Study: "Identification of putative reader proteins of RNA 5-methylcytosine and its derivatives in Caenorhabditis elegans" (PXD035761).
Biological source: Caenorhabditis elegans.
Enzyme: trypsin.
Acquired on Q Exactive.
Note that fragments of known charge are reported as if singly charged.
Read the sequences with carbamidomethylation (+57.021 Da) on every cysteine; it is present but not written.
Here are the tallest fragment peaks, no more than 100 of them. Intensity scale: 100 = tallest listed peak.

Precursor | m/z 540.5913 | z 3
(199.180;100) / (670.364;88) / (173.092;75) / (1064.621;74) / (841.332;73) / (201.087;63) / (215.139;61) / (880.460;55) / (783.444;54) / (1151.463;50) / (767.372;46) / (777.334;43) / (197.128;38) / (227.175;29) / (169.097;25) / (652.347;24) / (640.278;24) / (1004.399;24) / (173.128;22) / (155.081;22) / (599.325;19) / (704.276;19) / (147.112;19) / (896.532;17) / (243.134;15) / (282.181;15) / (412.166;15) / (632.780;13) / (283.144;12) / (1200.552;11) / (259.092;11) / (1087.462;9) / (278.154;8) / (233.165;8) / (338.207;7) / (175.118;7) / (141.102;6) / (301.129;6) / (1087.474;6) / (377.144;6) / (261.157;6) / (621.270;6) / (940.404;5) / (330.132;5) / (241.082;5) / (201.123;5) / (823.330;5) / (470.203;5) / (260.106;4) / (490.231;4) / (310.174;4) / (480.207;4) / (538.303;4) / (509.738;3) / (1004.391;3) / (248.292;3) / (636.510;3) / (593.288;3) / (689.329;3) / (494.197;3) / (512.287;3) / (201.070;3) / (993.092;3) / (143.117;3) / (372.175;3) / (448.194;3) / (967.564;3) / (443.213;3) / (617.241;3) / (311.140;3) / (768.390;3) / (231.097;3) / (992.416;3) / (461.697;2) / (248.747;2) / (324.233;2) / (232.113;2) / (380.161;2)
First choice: EILLFYHSM(ox)CYK
Posterior probability: 0.99
Alternatives: none in contention
Molecular formula: C75H110N16O20S2
Calculated monoisotopic mass: 1618.7524 Da
Precursor mass error: -0.2 ppm
Matched intensity: 30%
Bonds covered: 10 of 11
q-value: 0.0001
Source protein: Acetyl-CoA carboxylase (pod-2, H2L0M0)
Location: 1035-1046
Residues whose order the peaks leave open: E1-I2
What each peak is:
- y_1, 147.112
- a_2, 215.139
- b_2, 243.134
- y_2, 310.174
- b_3-H2O, 338.207
- y_6-H2O++, 412.166
- internal-FYH, 448.194
- y_3, 470.203
- y_7-NH3++, 494.197
- y_4, 617.241
- y_9++, 632.780
- y_5-CH4SO, 640.278
- y_10++, 689.329
- y_5, 704.276
- y_6-CH4SO, 777.334
- y_6-H2O, 823.330
- y_6, 841.332
- y_7, 1004.399
- y_8-CH4SO, 1087.462
- y_8, 1151.463
- y_9-CH4SO, 1200.552